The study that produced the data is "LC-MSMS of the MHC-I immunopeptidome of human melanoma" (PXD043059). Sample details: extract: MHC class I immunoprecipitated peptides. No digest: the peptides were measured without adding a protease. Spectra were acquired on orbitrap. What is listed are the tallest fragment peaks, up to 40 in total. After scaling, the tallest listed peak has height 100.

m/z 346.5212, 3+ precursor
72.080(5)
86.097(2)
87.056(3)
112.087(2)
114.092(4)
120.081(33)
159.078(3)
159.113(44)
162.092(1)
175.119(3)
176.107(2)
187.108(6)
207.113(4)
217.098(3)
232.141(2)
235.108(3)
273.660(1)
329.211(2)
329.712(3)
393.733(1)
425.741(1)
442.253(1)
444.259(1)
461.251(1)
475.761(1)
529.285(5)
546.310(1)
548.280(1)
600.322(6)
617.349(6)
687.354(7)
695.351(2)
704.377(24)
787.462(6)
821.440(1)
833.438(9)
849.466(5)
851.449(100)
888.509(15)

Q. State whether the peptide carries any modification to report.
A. No, there is none to report.

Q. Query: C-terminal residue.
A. R (arginine).

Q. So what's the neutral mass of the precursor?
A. Mass (neutral) 1036.542 Da, computed as (m/z − 1.00728) × 3.

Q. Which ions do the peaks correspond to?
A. immonium V (72.080), immonium R-NH3 (112.087), immonium F (120.081), int SA (159.078), a2 (159.113), y1 (175.119), b2 (187.108), int FS-CO (207.113), int FS-H2O (217.098), y2 (232.141), int FS (235.108), y5^2+ (273.660), y4-NH3 (442.253), y9^2+ (475.761), y5-NH3 (529.285), y5 (546.310), y6-NH3 (600.322), y6 (617.349), y7-NH3 (687.354), y7 (704.377), y8-H2O (833.438), y8 (851.449)

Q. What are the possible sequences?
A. {"SVFSASARGR": 0.99}

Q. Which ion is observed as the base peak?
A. m/z 851.449 is assigned as y8, that is, the last 8 residues (FSASARGR), charge 1+.

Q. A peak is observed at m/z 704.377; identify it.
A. For m/z 704.377, the assignment is y7: the last 7 residues (SASARGR), charge 1+.

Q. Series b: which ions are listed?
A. b2.

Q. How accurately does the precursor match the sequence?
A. +0.4 ppm, based on a calculated m/z of 346.5211.